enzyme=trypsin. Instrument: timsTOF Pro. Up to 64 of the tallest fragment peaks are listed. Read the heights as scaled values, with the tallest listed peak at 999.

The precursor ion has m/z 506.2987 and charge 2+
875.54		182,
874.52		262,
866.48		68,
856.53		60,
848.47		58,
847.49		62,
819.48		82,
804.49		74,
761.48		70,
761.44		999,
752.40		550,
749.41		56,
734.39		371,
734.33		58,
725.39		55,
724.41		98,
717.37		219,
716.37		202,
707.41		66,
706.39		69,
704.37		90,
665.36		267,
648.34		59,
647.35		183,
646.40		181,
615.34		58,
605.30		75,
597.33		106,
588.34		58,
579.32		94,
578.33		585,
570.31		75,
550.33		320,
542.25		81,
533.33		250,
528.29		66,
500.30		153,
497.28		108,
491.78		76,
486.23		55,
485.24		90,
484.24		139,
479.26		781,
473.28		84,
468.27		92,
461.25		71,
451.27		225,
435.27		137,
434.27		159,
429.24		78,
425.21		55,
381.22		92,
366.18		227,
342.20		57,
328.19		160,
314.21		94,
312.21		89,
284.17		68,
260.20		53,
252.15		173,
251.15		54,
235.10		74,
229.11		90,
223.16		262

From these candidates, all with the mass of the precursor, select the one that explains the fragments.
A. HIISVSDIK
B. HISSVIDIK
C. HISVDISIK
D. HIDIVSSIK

Candidate D, HIDIVSSIK. The b and y ions that match come to 9 for A, 7 for B, 7 for C and 11 for D.

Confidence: 99%
Peaks accounted for: 223.16 is a2, 251.15 is b2, 260.20 is y2, 328.19 is internal DIV, 342.20 is internal IDI, 366.18 is b3, 381.22 is y7²⁺, 451.27 is a4, 461.25 is b4-H2O, 479.26 is b4, 497.28 is precursor-H2O²⁺, 533.33 is y5, 578.33 is b5, 647.35 is b6-H2O, 665.36 is b6, 734.39 is b7-H2O, 752.40 is b7, 761.44 is y7, 856.53 is y8-H2O, 874.52 is y8